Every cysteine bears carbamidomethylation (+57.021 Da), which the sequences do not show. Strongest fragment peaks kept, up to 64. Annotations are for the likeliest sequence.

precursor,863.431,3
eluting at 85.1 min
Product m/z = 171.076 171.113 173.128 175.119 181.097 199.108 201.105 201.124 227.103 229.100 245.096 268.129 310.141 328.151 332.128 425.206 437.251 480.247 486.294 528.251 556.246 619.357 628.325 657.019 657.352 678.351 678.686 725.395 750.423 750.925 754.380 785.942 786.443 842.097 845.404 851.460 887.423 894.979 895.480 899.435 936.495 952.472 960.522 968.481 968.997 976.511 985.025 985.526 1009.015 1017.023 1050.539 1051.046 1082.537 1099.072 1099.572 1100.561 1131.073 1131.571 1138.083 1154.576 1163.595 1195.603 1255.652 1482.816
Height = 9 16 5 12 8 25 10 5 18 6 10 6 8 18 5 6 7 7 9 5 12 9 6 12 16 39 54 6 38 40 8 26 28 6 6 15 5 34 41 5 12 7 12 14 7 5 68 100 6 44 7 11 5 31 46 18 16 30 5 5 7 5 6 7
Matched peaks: 175.119 [y1]; 619.357 [y5]; 750.423 [y13²⁺]; 785.942 [y14²⁺]; 851.460 [y15²⁺]; 894.979 [y16²⁺]; 1017.023 [y18²⁺]; 1082.537 [y19²⁺]; 1131.073 [y20²⁺]; 754.380 [y20³⁺]; 1195.603 [y21²⁺]; 199.108 [b2]; 328.151 [b3]; 425.206 [b4]; 556.246 [b5]; 1482.816 [y13-NH3]; 985.025 [y18-CH4SO²⁺]; 1050.539 [y19-CH4SO²⁺]; 1099.072 [y20-CH4SO²⁺]; 1163.595 [y21-CH4SO²⁺]; 181.097 [b2-H2O]; 310.141 [b3-H2O]; 171.113 [a2]; 528.251 [a5]; 842.097 [p-CH4SO³⁺]; 332.128 [int(PM[+15.9949]S)]; 750.925 [y13²⁺ isotope]; 786.443 [y14²⁺ isotope]; 895.480 [y16²⁺ isotope]; 985.526 [y18-CH4SO²⁺ isotope]; 1051.046 [y19-CH4SO²⁺ isotope]; 1099.572 [y20-CH4SO²⁺ isotope]; 1131.571 [y20²⁺ isotope]
Possible identities: {"TPEPMPM[+15.9949]SMAPITGENIRPFISR": "90%", "TPEPMP[+15.9949]MSMAPITGENIRPFISR": "10%"}
Formula: C112H182N30O34S3
Taxon: Homo sapiens
Precursor neutral mass: 2587.271 Da
Order taken from the database: T1-P2, P6-M7, P11-R18, P19-S22

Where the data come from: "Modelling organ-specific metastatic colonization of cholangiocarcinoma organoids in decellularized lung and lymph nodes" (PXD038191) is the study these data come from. Source species: Homo sapiens. Experimental condition: material: decellularized lung tissue. Protease used: trypsin. Instrument: Orbitrap Fusion Lumos (fragmentation by HCD).